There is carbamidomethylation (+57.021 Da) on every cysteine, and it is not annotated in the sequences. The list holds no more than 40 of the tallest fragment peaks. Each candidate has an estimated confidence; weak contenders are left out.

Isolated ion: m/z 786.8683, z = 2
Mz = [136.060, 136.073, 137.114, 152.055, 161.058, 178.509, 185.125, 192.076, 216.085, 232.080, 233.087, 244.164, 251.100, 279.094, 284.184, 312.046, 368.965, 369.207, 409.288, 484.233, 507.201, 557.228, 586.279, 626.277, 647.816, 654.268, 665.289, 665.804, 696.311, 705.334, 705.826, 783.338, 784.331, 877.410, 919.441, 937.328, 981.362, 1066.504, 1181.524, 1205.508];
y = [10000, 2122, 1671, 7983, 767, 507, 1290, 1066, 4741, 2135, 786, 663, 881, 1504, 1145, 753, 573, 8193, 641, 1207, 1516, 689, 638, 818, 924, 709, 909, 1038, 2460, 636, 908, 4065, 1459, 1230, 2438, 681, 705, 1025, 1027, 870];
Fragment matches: 136.07 = Imm-Y; 185.13 = y1; 251.10 = a2; 279.09 = b2; 284.18 = internal FK[Label:13C(6)15N(2)]; 369.21 = y3; 484.23 = y4; 507.20 = b4; 626.28 = a5; 647.82 = y11++; 654.27 = b5; 696.31 = y6; 705.33 = y12++; 705.83 = y12++ isotope; 783.34 = y7; 784.33 = y7 isotope; 877.41 = b7; 919.44 = y8; 1066.50 = y9; 1181.52 = y10
Interpretation: YDLDFK[Label:13C(6)15N(2)]SPDDPSR[Label:13C(6)15N(4)] (0.99)
Chemical formula: C56[13C]12H99N11[15N]6O25 | Calculated monoisotopic mass: 1571.7223 Da | Explained intensity: 48% | Protein match: Alpha-enolase (ENO1, P06733) | Taxon: Homo sapiens

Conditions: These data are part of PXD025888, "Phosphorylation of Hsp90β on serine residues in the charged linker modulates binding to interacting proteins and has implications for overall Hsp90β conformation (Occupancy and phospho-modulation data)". Sample origin: Homo sapiens. Analysis was carried out on Orbitrap Fusion.